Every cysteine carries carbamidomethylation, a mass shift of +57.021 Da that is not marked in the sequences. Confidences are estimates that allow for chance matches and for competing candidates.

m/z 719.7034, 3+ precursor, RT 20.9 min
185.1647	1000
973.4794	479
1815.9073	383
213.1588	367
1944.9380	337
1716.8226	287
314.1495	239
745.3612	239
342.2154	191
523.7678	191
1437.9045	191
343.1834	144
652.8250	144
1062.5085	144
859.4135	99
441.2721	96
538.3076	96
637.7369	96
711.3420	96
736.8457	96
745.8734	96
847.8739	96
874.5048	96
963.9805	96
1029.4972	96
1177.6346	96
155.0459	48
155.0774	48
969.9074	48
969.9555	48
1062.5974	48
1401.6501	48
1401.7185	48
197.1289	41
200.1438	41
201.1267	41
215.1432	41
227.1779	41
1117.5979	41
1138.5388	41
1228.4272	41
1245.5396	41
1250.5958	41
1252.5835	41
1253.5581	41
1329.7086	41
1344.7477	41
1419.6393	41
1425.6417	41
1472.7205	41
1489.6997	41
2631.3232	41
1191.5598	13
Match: VIEVNLADLQGSEDHAYRK
ID confidence: 90%
Molecular formula: C93H149N27O32
Monoisotopic mass: 2156.0862 Da
Share of listed intensity explained: 49%
Bond coverage: 6 of 18
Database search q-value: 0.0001
Interpreted peaks: 1062.51 y9; 1489.70 y13; 745.36 y13^2; 1716.82 y15; 1815.91 y16; 1944.94 y17; 1029.50 y18^2; 213.16 b2; 441.27 b4; 1401.65 y12-NH3; 736.85 y13-NH3^2; 963.98 y17-H2O^2; 185.16 a2

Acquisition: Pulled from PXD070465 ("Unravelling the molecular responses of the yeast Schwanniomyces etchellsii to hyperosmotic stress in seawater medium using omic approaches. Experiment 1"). Sample details: organism: Schwanniomyces etchellsii; strain: CECT 11406; material: yeast cells. For digestion, trypsin was used. Instrument | TripleTOF 6600+.